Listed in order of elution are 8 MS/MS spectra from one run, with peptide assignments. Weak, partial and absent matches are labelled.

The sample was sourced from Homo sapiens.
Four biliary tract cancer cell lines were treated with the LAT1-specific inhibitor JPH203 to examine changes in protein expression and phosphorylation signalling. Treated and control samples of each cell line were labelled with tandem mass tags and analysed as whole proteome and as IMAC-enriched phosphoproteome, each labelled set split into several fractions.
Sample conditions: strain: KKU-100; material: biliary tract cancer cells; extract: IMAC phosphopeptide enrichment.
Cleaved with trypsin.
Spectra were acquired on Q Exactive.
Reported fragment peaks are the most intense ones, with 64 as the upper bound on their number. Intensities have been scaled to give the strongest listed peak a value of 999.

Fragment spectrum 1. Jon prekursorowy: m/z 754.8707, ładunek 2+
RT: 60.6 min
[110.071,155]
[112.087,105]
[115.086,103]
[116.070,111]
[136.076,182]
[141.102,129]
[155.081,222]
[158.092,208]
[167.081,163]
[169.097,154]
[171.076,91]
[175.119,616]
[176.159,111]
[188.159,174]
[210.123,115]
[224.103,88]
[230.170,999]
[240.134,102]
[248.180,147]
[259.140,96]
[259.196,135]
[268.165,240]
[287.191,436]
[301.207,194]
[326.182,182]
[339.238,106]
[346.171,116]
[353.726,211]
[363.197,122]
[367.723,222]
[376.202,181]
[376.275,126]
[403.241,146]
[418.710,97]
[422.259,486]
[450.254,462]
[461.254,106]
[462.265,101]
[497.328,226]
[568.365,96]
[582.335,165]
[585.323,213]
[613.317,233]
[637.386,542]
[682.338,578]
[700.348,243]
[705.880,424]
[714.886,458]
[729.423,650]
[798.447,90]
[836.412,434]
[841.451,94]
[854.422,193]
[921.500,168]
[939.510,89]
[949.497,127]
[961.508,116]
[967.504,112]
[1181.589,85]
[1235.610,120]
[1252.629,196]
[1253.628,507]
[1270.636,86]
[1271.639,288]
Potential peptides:
- [TMT6plex]-GYYS[Phospho]PGIVSTR (99%)
Annotation: {"R-NH3 immonium": 112.087, "Y immonium": 136.076, "internal PG": 155.081, "y1-NH3": 158.092, "y1": 175.119, "intact tag": 230.170, "y2-NH3": 259.140, "a1": 259.196, "internal PGI": 268.165, "b1": 287.191, "y3-NH3": 346.171, "y3": 363.197, "a2": 422.259, "b2": 450.254, "y4": 462.265, "a3": 585.323, "b3": 613.317, "b4-H3PO4": 682.338, "precursor-H3PO4²⁺": 705.880, "y7": 729.423, "y8-H3PO4": 798.447, "b6-H3PO4": 836.412, "b7-H3PO4": 949.497, "y9-H3PO4": 961.508}

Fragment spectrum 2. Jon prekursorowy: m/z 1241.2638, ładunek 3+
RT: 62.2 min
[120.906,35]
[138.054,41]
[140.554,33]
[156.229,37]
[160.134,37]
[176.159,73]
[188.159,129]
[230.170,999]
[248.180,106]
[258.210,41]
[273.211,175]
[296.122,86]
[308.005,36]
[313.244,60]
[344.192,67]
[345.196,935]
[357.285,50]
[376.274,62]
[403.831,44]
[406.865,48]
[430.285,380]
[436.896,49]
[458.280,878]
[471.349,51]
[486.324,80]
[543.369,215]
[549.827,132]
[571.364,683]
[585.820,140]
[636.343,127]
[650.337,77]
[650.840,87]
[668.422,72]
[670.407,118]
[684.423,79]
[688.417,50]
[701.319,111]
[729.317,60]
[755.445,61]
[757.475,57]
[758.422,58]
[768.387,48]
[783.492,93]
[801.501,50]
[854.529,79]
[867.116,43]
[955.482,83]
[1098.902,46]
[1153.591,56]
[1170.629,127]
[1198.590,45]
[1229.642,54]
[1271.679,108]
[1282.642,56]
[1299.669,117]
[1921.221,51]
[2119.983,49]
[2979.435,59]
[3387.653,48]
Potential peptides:
- [TMT6plex]-DLLPSGSRDEPPPASQSTSQDC[Carbamidomethyl]SQALK[TMT6plex]QS[Phospho]P (85%)
Annotation: {"intact tag": 230.170, "b1": 345.196, "a2": 430.285, "b2": 458.280, "internal LK[TMT6plex]": 471.349, "internal K[TMT6plex]Q": 486.324, "a3": 543.369, "b3": 571.364, "b9²⁺": 585.820, "b10²⁺": 650.337, "b10²⁺ iso1": 650.840, "b4": 668.422, "y4-H3PO4": 670.407, "b5": 755.445, "y4": 768.387, "y5-H3PO4": 783.492, "y6-H3PO4": 854.529, "b9-NH3": 1153.591, "b9": 1170.629, "y9-H3PO4": 1229.642, "a10": 1271.679, "b10-NH3": 1282.642, "b10": 1299.669}

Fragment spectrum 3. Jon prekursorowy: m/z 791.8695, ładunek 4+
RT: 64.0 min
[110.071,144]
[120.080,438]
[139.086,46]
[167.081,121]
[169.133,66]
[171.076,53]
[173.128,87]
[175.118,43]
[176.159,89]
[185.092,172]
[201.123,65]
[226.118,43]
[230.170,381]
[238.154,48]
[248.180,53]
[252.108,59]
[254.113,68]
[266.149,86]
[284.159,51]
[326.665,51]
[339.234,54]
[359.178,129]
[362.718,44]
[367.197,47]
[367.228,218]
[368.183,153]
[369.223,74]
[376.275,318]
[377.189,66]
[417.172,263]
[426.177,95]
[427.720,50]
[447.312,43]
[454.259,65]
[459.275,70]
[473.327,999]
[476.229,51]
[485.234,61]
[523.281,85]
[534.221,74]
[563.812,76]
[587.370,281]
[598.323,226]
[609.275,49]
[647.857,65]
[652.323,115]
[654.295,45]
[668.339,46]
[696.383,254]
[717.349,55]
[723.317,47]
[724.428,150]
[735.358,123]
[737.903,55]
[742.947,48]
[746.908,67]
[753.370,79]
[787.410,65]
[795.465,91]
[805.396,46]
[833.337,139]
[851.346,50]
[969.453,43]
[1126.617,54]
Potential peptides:
- [TMT6plex]-HSS[Phospho]ETFSSTTTVTPVS[Phospho]PSFAHNPK[TMT6plex] (80%)
- [TMT6plex]-HS[Phospho]SETFSSTTTVTPVS[Phospho]PSFAHNPK[TMT6plex] (10%)
Annotation (best match): {"H immonium": 110.071, "F immonium": 120.080, "internal PS-H2O": 167.081, "internal TV-CO": 173.128, "internal PS": 185.092, "internal TV": 201.123, "intact tag": 230.170, "internal HN": 252.108, "b4-H3PO4²⁺": 326.665, "a1": 339.234, "y4²⁺": 362.718, "b1": 367.228, "y1": 376.275, "b5-H3PO4²⁺": 377.189, "b5-H2O²⁺": 417.172, "b5²⁺": 426.177, "b2": 454.259, "y2": 473.327, "b3-H3PO4": 523.281, "b7-H2O²⁺": 534.221, "y8²⁺": 563.812, "y3": 587.370, "y9-H3PO4²⁺": 598.323, "y10-H3PO4²⁺": 647.857, "b4-H3PO4": 652.323, "internal PSFAHN": 654.295, "y11-H3PO4²⁺": 696.383, "y4": 724.428, "y12-H3PO4²⁺": 746.908, "b5-H3PO4": 753.370, "y5": 795.465, "b5-H2O": 833.337, "b5": 851.346, "y8": 1126.617}

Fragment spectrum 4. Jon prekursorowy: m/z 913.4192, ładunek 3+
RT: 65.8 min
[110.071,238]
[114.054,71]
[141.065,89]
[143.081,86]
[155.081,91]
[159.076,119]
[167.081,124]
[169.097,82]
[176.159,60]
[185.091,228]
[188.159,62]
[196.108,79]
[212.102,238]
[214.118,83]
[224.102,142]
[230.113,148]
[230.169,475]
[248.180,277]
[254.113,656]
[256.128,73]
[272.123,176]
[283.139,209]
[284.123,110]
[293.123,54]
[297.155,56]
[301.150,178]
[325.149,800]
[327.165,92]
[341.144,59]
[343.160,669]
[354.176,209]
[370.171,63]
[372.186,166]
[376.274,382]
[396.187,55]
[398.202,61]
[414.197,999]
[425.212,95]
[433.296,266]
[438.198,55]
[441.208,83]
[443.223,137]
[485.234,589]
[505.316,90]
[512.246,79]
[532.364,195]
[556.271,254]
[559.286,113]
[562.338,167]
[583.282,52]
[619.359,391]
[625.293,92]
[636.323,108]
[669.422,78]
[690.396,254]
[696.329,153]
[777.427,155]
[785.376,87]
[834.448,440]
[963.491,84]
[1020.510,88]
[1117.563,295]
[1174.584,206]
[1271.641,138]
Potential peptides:
- [Acetyl]-AASAAAASAAAASAASGS[Phospho]PGPGEGSAGGEK[TMT6plex] (45%)
- [Acetyl]-AASAAAASAAAAS[Phospho]AASGSPGPGEGSAGGEK[TMT6plex] (30%)
- [Acetyl]-AASAAAASAAAASAAS[Phospho]GSPGPGEGSAGGEK[TMT6plex] (20%)
Annotation (best match): {"b1": 114.054, "internal AS-H2O": 141.065, "internal AA": 143.081, "internal PG": 155.081, "internal AS": 159.076, "b2-H2O": 167.081, "b2": 185.091, "internal GPG": 212.102, "internal AAA": 214.118, "internal ASA": 230.113, "intact tag": 230.169, "b3-H2O": 254.113, "b3": 272.123, "internal PGE": 284.123, "internal ASAA": 301.150, "b4-H2O": 325.149, "internal GPGE": 341.144, "b4": 343.160, "y1": 376.274, "b5-H2O": 396.187, "b5": 414.197, "internal PGPGE": 438.198, "b6": 485.234, "y2": 505.316, "b7": 556.271, "y10²⁺": 559.286, "y3": 562.338, "y4": 619.359, "b8-H2O": 625.293, "y12²⁺": 636.323, "y5": 690.396, "b9-H2O": 696.329, "y6": 777.427, "b10": 785.376, "y7": 834.448, "y8": 963.491, "y9": 1020.510, "y10": 1117.563, "y11": 1174.584, "y12": 1271.641}

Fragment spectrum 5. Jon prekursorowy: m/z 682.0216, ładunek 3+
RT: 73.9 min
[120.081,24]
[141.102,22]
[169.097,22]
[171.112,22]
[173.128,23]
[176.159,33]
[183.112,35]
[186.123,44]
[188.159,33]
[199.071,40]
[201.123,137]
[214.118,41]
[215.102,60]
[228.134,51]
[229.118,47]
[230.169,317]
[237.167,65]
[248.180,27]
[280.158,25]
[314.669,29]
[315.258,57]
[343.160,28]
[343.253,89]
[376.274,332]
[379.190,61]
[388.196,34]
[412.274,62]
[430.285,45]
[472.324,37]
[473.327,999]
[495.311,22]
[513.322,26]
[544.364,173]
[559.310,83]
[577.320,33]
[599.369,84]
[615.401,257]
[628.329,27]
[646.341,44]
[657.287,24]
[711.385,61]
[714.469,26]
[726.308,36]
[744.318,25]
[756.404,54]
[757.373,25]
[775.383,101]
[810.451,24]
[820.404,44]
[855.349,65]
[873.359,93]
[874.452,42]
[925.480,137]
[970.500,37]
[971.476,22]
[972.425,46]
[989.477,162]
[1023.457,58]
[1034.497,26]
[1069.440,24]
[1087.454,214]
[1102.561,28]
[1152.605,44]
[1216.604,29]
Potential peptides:
- [TMT6plex]-ISM[Oxidation]QDVDLSLGS[Phospho]PK[TMT6plex] (90%)
- [TMT6plex]-ISM[Oxidation]QDVDLS[Phospho]LGSPK[TMT6plex] (5%)
Annotation (best match): {"intact tag": 230.169, "y2²⁺": 237.167, "a1": 315.258, "internal QDV": 343.160, "b1": 343.253, "y1": 376.274, "b2-H2O": 412.274, "b2": 430.285, "y2": 473.327, "b3-CH4SO": 513.322, "b3-H2O": 559.310, "b3": 577.320, "y4-H3PO4": 599.369, "b5-CH4SO": 756.404, "b5": 820.404, "b7-CH4SO": 970.500, "b7": 1034.497, "b9-H2O": 1216.604}

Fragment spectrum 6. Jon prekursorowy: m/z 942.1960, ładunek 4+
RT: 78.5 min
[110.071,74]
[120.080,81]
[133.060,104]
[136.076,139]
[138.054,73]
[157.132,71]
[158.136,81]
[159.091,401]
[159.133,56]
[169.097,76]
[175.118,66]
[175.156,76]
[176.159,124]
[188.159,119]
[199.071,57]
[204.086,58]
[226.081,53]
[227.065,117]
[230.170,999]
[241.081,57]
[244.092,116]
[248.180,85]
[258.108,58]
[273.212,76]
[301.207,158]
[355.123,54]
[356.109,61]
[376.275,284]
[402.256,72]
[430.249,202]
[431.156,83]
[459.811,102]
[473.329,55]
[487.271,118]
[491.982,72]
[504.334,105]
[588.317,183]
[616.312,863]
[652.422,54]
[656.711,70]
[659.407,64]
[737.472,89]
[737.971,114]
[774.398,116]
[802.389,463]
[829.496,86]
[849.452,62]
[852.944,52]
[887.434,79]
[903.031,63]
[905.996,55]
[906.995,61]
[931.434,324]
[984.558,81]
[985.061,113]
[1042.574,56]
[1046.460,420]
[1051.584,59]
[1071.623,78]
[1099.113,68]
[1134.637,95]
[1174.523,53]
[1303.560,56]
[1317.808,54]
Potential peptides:
- [TMT6plex]-AEGEWEDQEALDYFS[Phospho]DK[TMT6plex]ES[Phospho]GK[TMT6plex]QK[TMT6plex] (55%)
- [TMT6plex]-AEGEWEDQEALDY[Phospho]FSDK[TMT6plex]ES[Phospho]GK[TMT6plex]QK[TMT6plex] (40%)
Annotation (best match): {"F immonium": 120.080, "Y immonium": 136.076, "W immonium": 159.091, "intact tag": 230.170, "internal DQ": 244.092, "internal QE": 258.108, "a1": 273.212, "b1": 301.207, "y1": 376.275, "a2": 402.256, "b2": 430.249, "internal WED": 431.156, "y4²⁺": 459.811, "b3": 487.271, "y2": 504.334, "a4": 588.317, "b4": 616.312, "y7-H3PO4²⁺": 737.472, "y7-H3PO4²⁺ iso1": 737.971, "a5": 774.398, "b5": 802.389, "b6": 931.434, "b7": 1046.460, "b8": 1174.523, "b9": 1303.560}

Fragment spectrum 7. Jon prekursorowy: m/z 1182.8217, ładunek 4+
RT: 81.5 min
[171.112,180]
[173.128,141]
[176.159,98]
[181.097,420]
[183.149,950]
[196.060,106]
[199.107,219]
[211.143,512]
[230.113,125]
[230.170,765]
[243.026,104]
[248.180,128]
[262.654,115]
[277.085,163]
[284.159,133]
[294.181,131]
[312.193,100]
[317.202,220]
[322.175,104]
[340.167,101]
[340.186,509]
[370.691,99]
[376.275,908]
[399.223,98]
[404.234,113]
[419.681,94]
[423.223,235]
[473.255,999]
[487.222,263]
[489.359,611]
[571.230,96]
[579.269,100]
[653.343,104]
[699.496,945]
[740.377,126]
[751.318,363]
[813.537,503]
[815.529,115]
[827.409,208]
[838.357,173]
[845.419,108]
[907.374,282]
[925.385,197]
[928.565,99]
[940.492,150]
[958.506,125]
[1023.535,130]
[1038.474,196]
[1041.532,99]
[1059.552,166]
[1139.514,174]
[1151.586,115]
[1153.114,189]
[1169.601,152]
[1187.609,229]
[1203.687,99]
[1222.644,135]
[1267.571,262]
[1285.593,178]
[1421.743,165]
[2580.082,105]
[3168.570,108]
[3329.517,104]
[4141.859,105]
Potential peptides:
- [TMT6plex]-SSS[Phospho]PTSSLTQPIEM[Oxidation]PTLSSS[Phospho]PTEERPTVGPGQQDNPLLK[TMT6plex] (50%)
- [TMT6plex]-SSS[Phospho]PTSSLTQPIEM[Oxidation]PTLS[Phospho]SSPTEERPTVGPGQQDNPLLK[TMT6plex] (15%)
- [TMT6plex]-SSS[Phospho]PTSSLTQPIEM[Oxidation]PTLSS[Phospho]SPTEERPTVGPGQQDNPLLK[TMT6plex] (10%)
- [TMT6plex]-SSS[Phospho]PTSSLTQPIEM[Oxidation]PT[Phospho]LSSSPTEERPTVGPGQQDNPLLK[TMT6plex] (10%)
Annotation (best match): {"internal PT-CO": 171.112, "internal PT-H2O": 181.097, "internal PI-CO": 183.149, "internal PT": 199.107, "internal PI": 211.143, "internal TQ": 230.113, "intact tag": 230.170, "internal EM[Oxidation]": 277.085, "internal PTL-H2O": 294.181, "internal PTL": 312.193, "b1": 317.202, "internal PIE-H2O": 322.175, "internal PIE": 340.186, "y1": 376.275, "internal PTLS": 399.223, "b2": 404.234, "b3-H3PO4": 473.255, "internal PIEM[Oxidation]": 487.222, "y2": 489.359, "b3": 571.230, "y4": 699.496, "b5-H2O": 751.318, "y5": 813.537, "b6-H2O": 838.357, "b7-H3PO4": 845.419, "b7-H2O": 925.385, "y6": 928.565, "b8-H3PO4": 958.506, "b8-H2O": 1038.474, "b9-H3PO4": 1059.552, "b9-H2O": 1139.514, "y19²⁺": 1153.114, "b10-H3PO4": 1187.609, "b10-H2O": 1267.571, "b10": 1285.593}

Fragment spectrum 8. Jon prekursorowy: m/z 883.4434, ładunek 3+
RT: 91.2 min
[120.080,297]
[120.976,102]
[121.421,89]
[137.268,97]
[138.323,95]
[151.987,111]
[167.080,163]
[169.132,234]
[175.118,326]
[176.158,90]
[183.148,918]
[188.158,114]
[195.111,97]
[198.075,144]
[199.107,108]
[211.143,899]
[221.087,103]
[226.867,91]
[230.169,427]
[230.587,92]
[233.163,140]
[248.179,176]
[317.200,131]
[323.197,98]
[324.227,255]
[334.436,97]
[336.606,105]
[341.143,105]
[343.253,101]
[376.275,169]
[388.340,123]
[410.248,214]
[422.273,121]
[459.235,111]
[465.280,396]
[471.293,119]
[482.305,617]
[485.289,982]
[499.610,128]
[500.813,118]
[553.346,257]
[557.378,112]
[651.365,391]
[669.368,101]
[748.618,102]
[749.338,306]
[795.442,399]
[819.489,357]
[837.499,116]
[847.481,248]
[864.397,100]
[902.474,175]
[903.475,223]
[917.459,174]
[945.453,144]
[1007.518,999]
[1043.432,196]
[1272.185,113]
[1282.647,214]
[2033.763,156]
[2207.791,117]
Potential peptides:
- [TMT6plex]-SVS[Phospho]PS[Phospho]PVPLLFQPDQNAPPIR (99%)
Annotation: {"F immonium": 120.080, "y1": 175.118, "intact tag": 230.169, "b1": 317.200, "internal PLL": 324.227, "internal QPD": 341.143, "y4-NH3": 465.280, "internal PLLF": 471.293, "y4": 482.305, "b3-H3PO4": 485.289, "y5": 553.346, "b5-H3PO4": 749.338, "y7": 795.442, "b7-H3PO4": 945.453, "y9": 1007.518, "b7": 1043.432, "y11": 1282.647}